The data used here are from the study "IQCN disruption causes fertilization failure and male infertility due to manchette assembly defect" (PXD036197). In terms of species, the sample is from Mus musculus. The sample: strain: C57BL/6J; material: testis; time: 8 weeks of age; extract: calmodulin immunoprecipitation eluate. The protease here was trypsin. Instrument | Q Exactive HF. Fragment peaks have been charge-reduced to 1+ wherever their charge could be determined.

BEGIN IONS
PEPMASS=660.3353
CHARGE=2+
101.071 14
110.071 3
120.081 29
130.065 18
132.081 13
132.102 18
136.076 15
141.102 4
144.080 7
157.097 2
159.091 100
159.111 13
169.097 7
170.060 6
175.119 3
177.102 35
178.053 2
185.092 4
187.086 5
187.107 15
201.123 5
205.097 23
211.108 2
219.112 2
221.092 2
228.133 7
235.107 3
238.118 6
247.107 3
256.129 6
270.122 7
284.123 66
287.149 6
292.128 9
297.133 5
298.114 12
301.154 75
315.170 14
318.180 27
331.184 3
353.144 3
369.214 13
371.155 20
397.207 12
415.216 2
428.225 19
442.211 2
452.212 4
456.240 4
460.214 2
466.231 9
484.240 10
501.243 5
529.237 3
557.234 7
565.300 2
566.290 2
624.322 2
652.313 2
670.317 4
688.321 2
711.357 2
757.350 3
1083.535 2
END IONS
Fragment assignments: 132.102 (y1 +L), 318.180 (y2 +W), 205.097 (b2 +GF), 292.128 (b3 +S), 460.214 (b5 +PA), 688.321 (b7 +DI), 428.225 (y3-H2O), 187.086 (b2-H2O), 442.211 (b5-H2O), 557.234 (b6-H2O), 670.317 (b7-H2O), 757.350 (b8-H2O), 177.102 (a2), 238.118 (internal SPA-H2O), 256.129 (internal SPA), 284.123 (internal PAD), 371.155 (internal SPAD), 397.207 (internal PADI), 415.216 (internal DISV), 484.240 (internal PADIS), 501.243 (internal SVQW), 101.071 (immonium Q), 120.081 (immonium F), 159.091 (immonium W)
ID: GFSPADISVQWL
Chance of being right: 0.99
Modified residues: none
Precursor error: +0.2 ppm
Backbone bonds with an ion: 6 of 11
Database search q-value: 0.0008
Protein match: Immunoglobulin heavy constant mu (Ighm, P01872)
Position in protein: 356-367
Observed mass: 1318.656 Da
Cleavage: one end was not made by the enzyme
Order not fixed by the main ion series: G1-F2, P4-A5, D6-I7, S8-Q10